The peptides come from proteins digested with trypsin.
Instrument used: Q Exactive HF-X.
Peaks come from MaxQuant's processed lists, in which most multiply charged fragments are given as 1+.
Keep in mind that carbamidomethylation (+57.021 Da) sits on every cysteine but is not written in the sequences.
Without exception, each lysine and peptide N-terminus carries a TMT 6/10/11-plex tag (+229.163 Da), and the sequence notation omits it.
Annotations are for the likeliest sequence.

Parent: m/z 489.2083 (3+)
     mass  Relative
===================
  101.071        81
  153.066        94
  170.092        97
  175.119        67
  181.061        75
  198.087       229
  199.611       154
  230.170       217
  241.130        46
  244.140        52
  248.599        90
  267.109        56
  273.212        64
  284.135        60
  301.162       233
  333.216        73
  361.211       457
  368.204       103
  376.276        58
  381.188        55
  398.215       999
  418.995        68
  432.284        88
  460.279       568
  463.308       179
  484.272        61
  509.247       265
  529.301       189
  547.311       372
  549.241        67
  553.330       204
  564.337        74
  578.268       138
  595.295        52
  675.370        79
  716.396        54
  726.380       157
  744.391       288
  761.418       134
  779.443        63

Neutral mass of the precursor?
Applying (m/z − 1.00728) × 3 yields 1464.603 Da.

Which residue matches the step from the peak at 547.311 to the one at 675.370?
Subtraction gives 128.059, which matches the residue mass of glutamine (Q) (128.059).

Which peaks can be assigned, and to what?
y(1) +R at 175.119 | y(4)²⁺ +PGS(ph) at 248.599 | b(1) +M at 361.211 | b(2) +V at 460.279 | b(3) +S at 547.311 | b(4) +Q at 675.370 | y(2)-H3PO4 at 244.140 | y(3)-H3PO4 at 301.162 | y(4)-H3PO4 at 398.215 | y(4)-H3PO4²⁺ at 199.611 | b(3)-H2O at 529.301 | b(5)-H3PO4 at 744.391 | a(1) at 333.216 | a(2) at 432.284 | imm(Q) at 101.071 | cleaved tag at 230.170

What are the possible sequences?
#1 MVSQS(ph)QPGS(ph)R	confident, 99%

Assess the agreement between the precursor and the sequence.
Theoretical m/z = 489.2085, thus error = -0.4 ppm.

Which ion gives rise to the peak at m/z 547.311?
The peak at m/z 547.311 is the ion b(3), which here means the first 3 residues (MVS), charge 1+.